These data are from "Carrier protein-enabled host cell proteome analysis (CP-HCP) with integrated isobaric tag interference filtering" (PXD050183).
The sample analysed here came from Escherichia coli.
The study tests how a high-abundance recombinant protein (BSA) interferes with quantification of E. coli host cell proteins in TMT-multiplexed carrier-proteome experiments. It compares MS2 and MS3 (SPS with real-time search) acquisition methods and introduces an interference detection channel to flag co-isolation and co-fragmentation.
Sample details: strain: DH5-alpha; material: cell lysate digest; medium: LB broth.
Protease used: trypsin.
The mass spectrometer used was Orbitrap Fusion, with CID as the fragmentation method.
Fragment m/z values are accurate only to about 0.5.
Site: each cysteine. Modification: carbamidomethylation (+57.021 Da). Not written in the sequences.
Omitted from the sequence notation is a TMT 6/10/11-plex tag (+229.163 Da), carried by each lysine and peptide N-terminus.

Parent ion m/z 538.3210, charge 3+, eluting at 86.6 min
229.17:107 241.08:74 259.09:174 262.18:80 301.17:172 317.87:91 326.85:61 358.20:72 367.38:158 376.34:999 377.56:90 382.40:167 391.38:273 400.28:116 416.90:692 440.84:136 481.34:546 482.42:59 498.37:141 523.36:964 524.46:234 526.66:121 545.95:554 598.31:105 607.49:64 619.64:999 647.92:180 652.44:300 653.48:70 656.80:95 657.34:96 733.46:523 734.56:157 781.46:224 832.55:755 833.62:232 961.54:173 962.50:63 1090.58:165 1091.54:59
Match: INYLVEEFK
Estimated confidence: confident
Monoisotopic mass: 1611.9278 Da; Intensity explained: 84%; Protein match: Chaperone protein DnaK (dnaK, P0A6Z0); Observed mass: 1611.941 Da; Specificity: one end was not made by the enzyme
Peak identities: 229.17 is b2++, 262.18 is y2++, 326.85 is y3++, 367.38 is b4++, 376.34 is y1, 382.40 is y4-H2O++, 391.38 is y4++, 416.90 is b5++, 440.84 is y5++, 481.34 is b6++, 523.36 is y2, 524.46 is y2 isotope, 545.95 is b7++, 619.64 is b8++, 652.44 is y3, 653.48 is y3 isotope, 733.46 is b4, 734.56 is b4 isotope, 781.46 is y4, 832.55 is b5, 833.62 is b5 isotope, 961.54 is b6, 962.50 is b6 isotope, 1090.58 is b7, 1091.54 is b7 isotope